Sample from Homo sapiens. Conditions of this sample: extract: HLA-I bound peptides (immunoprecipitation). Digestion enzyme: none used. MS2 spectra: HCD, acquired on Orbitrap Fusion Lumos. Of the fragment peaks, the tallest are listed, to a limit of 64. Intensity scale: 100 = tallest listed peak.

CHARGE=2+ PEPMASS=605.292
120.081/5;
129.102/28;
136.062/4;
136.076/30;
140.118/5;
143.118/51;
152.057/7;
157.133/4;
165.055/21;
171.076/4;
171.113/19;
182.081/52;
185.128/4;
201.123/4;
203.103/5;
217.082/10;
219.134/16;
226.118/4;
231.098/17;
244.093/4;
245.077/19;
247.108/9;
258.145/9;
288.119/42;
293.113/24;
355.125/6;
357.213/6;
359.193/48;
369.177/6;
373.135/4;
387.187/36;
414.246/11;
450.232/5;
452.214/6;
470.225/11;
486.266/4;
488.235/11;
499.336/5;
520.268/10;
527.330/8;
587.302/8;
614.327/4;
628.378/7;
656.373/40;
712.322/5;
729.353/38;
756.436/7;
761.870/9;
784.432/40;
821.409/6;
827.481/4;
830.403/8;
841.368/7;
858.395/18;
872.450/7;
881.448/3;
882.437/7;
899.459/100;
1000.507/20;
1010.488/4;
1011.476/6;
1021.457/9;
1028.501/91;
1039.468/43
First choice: AVSRLEQDEY - 99%
Cleavages seen: 8 of 9
Species: Homo sapiens
Neutral mass: 1208.569 Da
Annotated peaks: b8 at 899.459 | b9 at 1028.501 | y1 at 182.081 | a2 at 143.118 | y8 at 1039.468 | b6 at 656.373 | b7 at 784.432 | Imm-Y at 136.076 | y2-H2O at 293.113 | a9 at 1000.507 | b2 at 171.113 | internal DE at 245.077 | b4 at 414.246 | internal DE-CO at 217.082 | b3 at 258.145 | y8-H2O at 1021.457 | b5 at 527.330 | a6 at 628.378 | a7 at 756.436 | b8-NH3 at 882.437 | b9-NH3 at 1011.476 | internal EQD-H2O at 355.125 | a5 at 499.336 | b8++ at 450.232 | internal SRLE at 486.266 | internal EQD at 373.135 | internal QD at 244.093 | b9-H2O at 1010.488 | b8-H2O at 881.448